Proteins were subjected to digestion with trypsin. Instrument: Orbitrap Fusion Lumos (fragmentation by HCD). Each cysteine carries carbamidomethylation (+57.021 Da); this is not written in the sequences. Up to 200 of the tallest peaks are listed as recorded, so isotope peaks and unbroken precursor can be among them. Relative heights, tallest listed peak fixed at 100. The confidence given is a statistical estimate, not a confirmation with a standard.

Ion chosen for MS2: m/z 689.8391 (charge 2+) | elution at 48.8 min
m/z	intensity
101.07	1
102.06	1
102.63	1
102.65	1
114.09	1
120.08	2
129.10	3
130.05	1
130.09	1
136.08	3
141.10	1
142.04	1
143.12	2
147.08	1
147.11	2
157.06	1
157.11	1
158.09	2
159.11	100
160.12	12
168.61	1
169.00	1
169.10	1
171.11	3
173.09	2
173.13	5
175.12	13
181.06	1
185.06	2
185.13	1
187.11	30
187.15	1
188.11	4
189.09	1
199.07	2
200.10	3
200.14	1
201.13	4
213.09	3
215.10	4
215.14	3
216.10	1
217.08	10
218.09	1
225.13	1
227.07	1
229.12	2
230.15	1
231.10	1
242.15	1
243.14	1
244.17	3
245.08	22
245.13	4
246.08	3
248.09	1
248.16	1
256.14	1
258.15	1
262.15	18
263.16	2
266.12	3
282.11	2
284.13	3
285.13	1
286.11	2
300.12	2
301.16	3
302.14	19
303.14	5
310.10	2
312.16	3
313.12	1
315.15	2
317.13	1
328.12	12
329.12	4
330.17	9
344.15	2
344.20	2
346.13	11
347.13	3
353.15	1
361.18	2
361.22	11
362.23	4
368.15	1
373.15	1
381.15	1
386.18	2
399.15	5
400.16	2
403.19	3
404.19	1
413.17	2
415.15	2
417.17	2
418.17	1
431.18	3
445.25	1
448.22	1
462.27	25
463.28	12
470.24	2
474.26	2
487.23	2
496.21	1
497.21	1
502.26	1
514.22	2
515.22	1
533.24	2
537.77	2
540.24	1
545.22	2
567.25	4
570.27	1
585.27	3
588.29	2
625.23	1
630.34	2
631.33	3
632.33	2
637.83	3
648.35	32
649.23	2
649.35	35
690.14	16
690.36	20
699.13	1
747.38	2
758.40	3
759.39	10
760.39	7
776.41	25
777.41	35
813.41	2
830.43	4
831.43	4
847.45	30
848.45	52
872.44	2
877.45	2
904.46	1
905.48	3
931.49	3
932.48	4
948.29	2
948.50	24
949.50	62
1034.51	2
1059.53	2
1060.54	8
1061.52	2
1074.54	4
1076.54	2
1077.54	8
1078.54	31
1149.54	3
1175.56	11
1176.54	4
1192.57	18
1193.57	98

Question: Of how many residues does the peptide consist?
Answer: The peptide has 12 residues.

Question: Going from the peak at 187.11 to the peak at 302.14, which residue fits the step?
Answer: It works out to 115.03, which fits aspartate (D) (residue mass 115.03).

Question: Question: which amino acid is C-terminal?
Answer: R = arginine.

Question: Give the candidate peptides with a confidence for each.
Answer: SVDETAQWTVSR, probability 99%

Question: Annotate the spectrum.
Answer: 101.07 = Imm-Q; 102.06 = Imm-E; 157.11 = y1-H2O+; 158.09 = y1-NH3+; 159.11 = a2+; 160.12 = a2+ iso1; 169.10 = b2-H2O+; 173.09 = TA internal; 173.13 = TV-CO internal; 175.12 = y1+; 187.11 = b2+; 188.11 = b2+ iso1; 200.10 = AQ internal; 201.13 = TV internal; 213.09 = ET-H2O internal; 215.10 = VD internal; 217.08 = DE-CO internal; 218.09 = DE-CO internal iso1; 227.07 = DE-H2O internal; 231.10 = ET internal; 245.08 = DE internal; 245.13 = y2-NH3+; 246.08 = DE internal iso1; 262.15 = y2+; 263.16 = y2+ iso1; 284.13 = b3-H2O+; 301.16 = TAQ internal; 302.14 = b3+; 303.14 = b3+ iso1; 315.15 = QW internal; 328.12 = DET-H2O internal; 329.12 = DET-H2O internal iso1; 344.15 = VDE internal; 344.20 = y3-NH3+; 346.13 = DET internal; 347.13 = DET internal iso1; 361.22 = y3+; 362.23 = y3+ iso1; 403.19 = a4+; 404.19 = a4+ iso1; 413.17 = b4-H2O+; 431.18 = b4+; 445.25 = y4-NH3+; 462.27 = y4+; 463.28 = y4+ iso1; 514.22 = b5-H2O+; 515.22 = b5-H2O+ iso1; 630.34 = y5-H2O+; 631.33 = y5-NH3+; 632.33 = y5-NH3+ iso1; 648.35 = y5+; 758.40 = y6-H2O+; 759.39 = y6-NH3+; 760.39 = y6-NH3+ iso1; 776.41 = y6+; 847.45 = y7+; 948.50 = y8+; 1059.53 = y9-H2O+; 1077.54 = y9+; 1192.57 = y10+

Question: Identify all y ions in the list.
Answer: y1, y2, y3, y4, y5, y6, y7, y8, y9 and y10.

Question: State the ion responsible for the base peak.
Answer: Identity of m/z 159.11: a2+ - the first 2 residues (SV), charge 1+, minus CO.